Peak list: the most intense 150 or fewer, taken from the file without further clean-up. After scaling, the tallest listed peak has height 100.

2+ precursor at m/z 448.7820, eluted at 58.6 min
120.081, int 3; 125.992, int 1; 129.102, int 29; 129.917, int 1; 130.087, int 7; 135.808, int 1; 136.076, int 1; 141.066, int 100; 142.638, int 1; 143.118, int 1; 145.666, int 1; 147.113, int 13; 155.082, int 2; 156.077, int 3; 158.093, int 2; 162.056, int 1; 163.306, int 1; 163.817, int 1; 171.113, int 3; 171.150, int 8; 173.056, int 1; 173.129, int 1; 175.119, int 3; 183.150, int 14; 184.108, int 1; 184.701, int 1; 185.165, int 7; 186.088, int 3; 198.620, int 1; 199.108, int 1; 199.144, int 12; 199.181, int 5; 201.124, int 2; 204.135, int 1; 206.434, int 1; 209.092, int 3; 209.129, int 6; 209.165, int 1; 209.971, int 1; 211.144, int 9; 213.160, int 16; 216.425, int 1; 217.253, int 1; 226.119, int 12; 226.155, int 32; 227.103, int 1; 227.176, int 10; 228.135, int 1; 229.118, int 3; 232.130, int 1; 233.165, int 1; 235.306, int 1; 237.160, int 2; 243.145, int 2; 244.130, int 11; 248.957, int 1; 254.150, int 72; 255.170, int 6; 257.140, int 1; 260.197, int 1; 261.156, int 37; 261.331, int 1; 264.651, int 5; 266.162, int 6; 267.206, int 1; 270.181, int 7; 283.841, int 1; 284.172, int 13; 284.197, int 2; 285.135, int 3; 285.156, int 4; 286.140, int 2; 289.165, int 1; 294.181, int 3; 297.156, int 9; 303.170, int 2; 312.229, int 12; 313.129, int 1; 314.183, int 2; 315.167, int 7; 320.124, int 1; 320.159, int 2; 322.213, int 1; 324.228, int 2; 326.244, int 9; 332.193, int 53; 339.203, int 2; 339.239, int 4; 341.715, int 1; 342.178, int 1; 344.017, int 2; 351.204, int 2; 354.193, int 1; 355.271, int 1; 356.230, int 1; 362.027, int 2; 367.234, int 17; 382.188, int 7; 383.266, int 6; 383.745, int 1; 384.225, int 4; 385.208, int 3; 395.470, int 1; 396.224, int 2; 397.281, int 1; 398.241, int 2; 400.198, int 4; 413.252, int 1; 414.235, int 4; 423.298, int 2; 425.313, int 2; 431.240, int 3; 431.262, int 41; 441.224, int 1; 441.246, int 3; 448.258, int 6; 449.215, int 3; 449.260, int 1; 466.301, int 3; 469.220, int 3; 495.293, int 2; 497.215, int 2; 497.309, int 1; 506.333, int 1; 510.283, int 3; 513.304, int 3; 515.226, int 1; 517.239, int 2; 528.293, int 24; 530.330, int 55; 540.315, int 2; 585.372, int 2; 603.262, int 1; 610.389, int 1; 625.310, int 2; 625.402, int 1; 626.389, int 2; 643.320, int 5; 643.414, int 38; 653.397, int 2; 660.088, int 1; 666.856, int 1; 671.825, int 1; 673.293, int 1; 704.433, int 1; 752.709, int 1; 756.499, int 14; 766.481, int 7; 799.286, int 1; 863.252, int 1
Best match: [Carbamyl]-PLIVVANK [99%]
PTMs: carbamylation on the N-terminus
Chemical formula: C41H73N11O11
Calculated monoisotopic mass: 895.5491 Da
Protein: GTP-binding protein 4 (GTPBP4, Q9BZE4)
Position in protein: 283-290
Residues the ladder does not order: none
Fragment annotation:
129.10 y1-H2O
130.09 y1-NH3
141.07 b1
143.12 int(VA-CO)
147.11 y1
158.09 int(AN-CO)
171.11 int(VA)
171.15 int(VV-CO)
185.17 int(IV-CO)
186.09 int(AN)
199.14 int(VV)
199.18 int(LI-CO)
213.16 int(IV)
226.16 a2
227.18 int(LI)
243.15 y2-H2O
244.13 y2-NH3
254.15 b2
261.16 y2
270.18 int(VVA)
285.16 int(VAN)
312.23 int(IVV)
314.18 y3-H2O
315.17 y3-NH3
322.21 y6(2+)
326.24 int(LIV)
332.19 y3
339.24 a3
367.23 b3
383.27 int(IVVA)
384.23 int(VVAN)
413.25 y4-H2O
414.24 y4-NH3
425.31 int(LIVV)
431.26 y4
466.30 b4
513.30 y5-NH3
530.33 y5
626.39 y6-NH3
643.41 y6
756.50 y7

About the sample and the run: The sample derives from Homo sapiens. The sample: clinical group: histologically normal; time: adult; material: CD4+ T cells; extract: basic reversed-phase peptide fractionation; method: basic reversed-phase fractionation, LTQ Orbitrap Elite; fraction: 17. The protease here was trypsin. The peptide ions were fragmented by HCD.